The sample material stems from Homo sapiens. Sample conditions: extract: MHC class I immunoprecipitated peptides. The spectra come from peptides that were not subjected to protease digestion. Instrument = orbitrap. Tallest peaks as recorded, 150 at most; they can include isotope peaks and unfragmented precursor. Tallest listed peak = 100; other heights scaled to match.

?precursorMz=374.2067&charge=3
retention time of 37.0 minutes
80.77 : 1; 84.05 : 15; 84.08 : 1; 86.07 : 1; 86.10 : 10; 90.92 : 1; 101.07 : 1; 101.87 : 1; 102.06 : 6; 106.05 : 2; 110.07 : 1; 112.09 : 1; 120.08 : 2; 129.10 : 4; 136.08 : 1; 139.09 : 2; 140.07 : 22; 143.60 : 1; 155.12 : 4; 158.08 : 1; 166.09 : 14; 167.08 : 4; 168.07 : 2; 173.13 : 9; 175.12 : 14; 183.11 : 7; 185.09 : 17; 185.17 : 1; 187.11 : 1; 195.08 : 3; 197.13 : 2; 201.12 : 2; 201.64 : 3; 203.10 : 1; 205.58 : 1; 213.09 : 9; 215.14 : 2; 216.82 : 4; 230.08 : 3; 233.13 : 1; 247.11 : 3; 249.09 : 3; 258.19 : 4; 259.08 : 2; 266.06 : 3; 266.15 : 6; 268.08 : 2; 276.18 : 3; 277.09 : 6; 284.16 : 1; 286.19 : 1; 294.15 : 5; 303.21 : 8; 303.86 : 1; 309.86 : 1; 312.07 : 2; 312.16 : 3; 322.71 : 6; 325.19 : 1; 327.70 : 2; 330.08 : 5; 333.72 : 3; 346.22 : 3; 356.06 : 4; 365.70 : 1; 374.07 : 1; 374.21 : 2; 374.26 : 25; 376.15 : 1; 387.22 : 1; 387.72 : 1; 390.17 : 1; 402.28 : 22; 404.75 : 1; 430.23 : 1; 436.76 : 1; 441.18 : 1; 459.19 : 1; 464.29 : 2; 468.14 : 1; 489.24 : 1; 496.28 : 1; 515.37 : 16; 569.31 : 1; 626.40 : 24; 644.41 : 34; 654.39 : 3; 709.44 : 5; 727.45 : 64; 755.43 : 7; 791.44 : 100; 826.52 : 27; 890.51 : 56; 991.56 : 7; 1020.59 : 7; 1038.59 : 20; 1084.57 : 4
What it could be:
1. ETVM[Oxidation]EIVKR (80%)
2. TIDM[Oxidation]ELVKR (20%)
More than one peptide fits the precursor and some of the fragments.
Assignments, taking the likeliest candidate: 175.12 y(1) +R, 303.21 y(2) +K, 402.28 y(3) +V, 201.64 y(3)²⁺, 515.37 y(4) +I, 258.19 y(4)²⁺, 644.41 y(5) +E, 322.71 y(5)²⁺, 791.44 y(6) +M[Oxidation], 890.51 y(7) +V, 991.56 y(8) +T, 496.28 y(8)²⁺, 286.19 y(2)-NH3, 143.60 y(2)-NH3²⁺, 626.40 y(5)-H2O, 727.45 y(6)-CH4SO, 387.22 y(6)-H2O²⁺, 387.72 y(6)-NH3²⁺, 826.52 y(7)-CH4SO, 436.76 y(7)-H2O²⁺, 464.29 y(8)-CH4SO²⁺, 213.09 b(2)-H2O, 312.16 b(3)-H2O, 459.19 b(4)-H2O, 102.06 a(1), 203.10 a(2), 173.13 int TV-CO, 183.11 int TV-H2O, 201.12 int TV, 247.11 int VM[Oxidation], 249.09 int M[Oxidation]E-CO, 259.08 int M[Oxidation]E-H2O, 277.09 int M[Oxidation]E, 376.15 int VM[Oxidation]E, 390.17 int M[Oxidation]EI, 489.24 int VM[Oxidation]EI, 84.05 immonium E-H2O, 84.08 immonium K-NH3, 86.10 immonium L/I, 112.09 immonium R-NH3